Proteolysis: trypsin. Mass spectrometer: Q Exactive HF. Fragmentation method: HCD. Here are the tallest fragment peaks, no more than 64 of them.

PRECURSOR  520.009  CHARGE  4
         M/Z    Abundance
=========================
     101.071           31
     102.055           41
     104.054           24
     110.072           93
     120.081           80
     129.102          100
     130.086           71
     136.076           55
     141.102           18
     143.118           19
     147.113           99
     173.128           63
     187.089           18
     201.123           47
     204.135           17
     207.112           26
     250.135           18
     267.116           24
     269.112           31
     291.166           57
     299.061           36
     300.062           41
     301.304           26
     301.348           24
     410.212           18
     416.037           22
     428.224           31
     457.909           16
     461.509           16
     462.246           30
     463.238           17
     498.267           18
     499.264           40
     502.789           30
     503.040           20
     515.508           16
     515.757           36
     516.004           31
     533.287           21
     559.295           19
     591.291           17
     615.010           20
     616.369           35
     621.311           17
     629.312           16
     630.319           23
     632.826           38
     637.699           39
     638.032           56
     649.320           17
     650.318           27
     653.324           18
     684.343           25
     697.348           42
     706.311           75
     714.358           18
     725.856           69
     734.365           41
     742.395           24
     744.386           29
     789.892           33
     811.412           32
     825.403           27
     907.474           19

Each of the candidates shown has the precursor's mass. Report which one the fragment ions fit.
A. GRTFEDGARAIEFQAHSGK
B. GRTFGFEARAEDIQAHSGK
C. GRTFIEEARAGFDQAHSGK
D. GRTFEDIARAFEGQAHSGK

D (GRTFEDIARAFEGQAHSGK).

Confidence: very high, 99%
Peak labels: Q immonium (101.07) | E immonium (102.06) | H immonium (110.07) | F immonium (120.08) | y(1)-H2O (129.10) | y(1)-NH3 (130.09) | y(1) (147.11) | y(2) (204.14) | y(5)(2+) (250.14) | y(3) (291.17) | y(4)-H2O (410.21) | y(4) (428.22) | y(13)(3+) (457.91) | b(4) (462.25) | y(5) (499.26) | p-H2O(4+) (515.51) | p-NH3(4+) (515.76) | p-NH3(4+) M+1 (516.00) | b(10)(2+) (559.30) | b(5) (591.29) | y(12)-NH3(2+) (621.31) | b(11)(2+) (632.83) | y(7) (684.34) | b(12)(2+) (697.35) | b(6) (706.31) | b(13)(2+) (725.86) | b(14)(2+) (789.89) | b(15)(2+) (825.40)